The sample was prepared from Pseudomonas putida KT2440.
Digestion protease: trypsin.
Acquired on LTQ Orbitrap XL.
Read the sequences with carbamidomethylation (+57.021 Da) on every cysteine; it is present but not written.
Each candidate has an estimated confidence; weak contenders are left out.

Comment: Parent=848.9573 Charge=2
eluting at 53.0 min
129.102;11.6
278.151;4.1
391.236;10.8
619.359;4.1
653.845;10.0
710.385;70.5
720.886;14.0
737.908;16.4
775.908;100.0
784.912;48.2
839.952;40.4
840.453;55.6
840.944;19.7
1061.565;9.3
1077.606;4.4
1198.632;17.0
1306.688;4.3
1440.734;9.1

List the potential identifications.
  KQLEHGQRVTELMK, 99%

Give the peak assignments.
129.10 = y1-H2O; 278.15 = y2; 391.24 = y3; 653.85 = b11^2+; 710.39 = b12^2+; 720.89 = y12^2+; 775.91 = b13^2+; 784.91 = y13^2+; 839.95 = parent-H2O^2+; 840.45 = parent-NH3^2+; 1061.57 = y9; 1198.63 = y10; 1306.69 = b11

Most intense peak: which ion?
The peak at m/z 775.908 comes from b13^2+, that is, the first 13 residues (KQLEHGQRVTELM), charge 2+.

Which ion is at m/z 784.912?
That peak, m/z 784.912, is y13^2+: the last 13 residues (QLEHGQRVTELMK), charge 2+.

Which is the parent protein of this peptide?
ATP synthase subunit alpha (atpA, Q88BX2), residues 420 to 433.